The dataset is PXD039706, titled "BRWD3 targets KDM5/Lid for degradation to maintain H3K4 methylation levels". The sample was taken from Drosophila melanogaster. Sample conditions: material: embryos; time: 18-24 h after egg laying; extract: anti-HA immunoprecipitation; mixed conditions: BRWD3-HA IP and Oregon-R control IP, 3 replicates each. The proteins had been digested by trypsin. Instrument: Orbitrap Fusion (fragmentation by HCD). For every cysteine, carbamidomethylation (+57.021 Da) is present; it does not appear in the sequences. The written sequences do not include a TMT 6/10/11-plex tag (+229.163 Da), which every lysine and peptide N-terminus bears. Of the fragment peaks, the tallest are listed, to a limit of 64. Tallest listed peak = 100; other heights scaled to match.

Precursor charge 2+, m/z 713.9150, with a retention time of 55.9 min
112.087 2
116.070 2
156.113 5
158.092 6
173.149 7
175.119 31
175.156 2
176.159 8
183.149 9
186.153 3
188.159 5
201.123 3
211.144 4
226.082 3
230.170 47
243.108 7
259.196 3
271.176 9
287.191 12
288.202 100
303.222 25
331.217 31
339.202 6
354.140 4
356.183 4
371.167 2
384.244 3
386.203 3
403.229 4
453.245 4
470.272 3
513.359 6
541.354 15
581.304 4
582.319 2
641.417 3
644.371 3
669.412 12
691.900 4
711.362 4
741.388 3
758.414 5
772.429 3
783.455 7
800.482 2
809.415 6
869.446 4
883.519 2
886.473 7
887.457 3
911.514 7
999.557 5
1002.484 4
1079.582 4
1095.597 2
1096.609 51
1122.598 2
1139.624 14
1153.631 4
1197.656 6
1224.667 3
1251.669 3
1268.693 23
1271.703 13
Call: TPIQNQLDLR, 99%
Elemental formula: C59[13C]4H108N17[15N]O19
Intensity explained: 75%
Bonds covered: 9 of 9
Precursor neutral mass: 1425.815 Da
Residues whose order the peaks leave open: none
Fragment ions:
112.087 2 immonium R-NH3
116.070 2 n/a
156.113 5 n/a
158.092 6 y1-NH3
173.149 7 n/a
175.119 31 y1
175.156 2 n/a
176.159 8 n/a
183.149 9 internal-PI-CO
186.153 3 n/a
188.159 5 n/a
201.123 3 n/a
211.144 4 internal-PI
226.082 3 n/a
230.170 47 cleaved tag
243.108 7 internal-QN
259.196 3 n/a
271.176 9 y2-NH3
287.191 12 n/a
288.202 100 y2
303.222 25 a1
331.217 31 b1
339.202 6 internal-PIQ
354.140 4 n/a
356.183 4 n/a
371.167 2 internal-QNQ
384.244 3 n/a
386.203 3 y3-NH3
403.229 4 y3
453.245 4 internal-PIQN
470.272 3 n/a
513.359 6 a3
541.354 15 b3
581.304 4 internal-PIQNQ
582.319 2 n/a
641.417 3 a4
644.371 3 y5
669.412 12 b4
691.900 4 n/a
711.362 4 n/a
741.388 3 y6-NH3
758.414 5 y6
772.429 3 n/a
783.455 7 b5
800.482 2 n/a
809.415 6 n/a
869.446 4 y7-NH3
883.519 2 a6
886.473 7 y7
887.457 3 n/a
911.514 7 b6
999.557 5 y8
1002.484 4 n/a
1079.582 4 y9-NH3
1095.597 2 n/a
1096.609 51 y9
1122.598 2 b8-NH3
1139.624 14 b8
1153.631 4 n/a
1197.656 6 n/a
1224.667 3 n/a
1251.669 3 n/a
1268.693 23 n/a
1271.703 13 n/a